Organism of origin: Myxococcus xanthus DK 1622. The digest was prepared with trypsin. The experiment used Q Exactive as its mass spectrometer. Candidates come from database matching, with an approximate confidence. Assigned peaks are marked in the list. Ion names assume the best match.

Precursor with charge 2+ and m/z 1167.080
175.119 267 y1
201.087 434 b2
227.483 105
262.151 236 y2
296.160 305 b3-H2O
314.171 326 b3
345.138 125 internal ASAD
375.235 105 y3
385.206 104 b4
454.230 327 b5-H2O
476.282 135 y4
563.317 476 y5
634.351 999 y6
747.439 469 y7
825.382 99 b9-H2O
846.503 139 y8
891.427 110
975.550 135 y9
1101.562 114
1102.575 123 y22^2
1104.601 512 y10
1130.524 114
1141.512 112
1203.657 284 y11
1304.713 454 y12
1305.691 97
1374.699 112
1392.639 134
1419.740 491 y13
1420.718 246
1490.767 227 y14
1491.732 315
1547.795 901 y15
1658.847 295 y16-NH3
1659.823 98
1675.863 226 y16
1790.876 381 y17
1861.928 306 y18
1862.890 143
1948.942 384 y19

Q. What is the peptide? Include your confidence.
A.
1. EALASADQGADTVEQ[+0.9840]VIASTLSR (0.99)

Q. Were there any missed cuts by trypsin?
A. Zero.

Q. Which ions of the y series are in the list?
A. y1, y2, y3, y4, y5, y6, y7, y8, y9, y10, y11, y12, y13, y14, y15, y16, y17, y18, y19 and y22.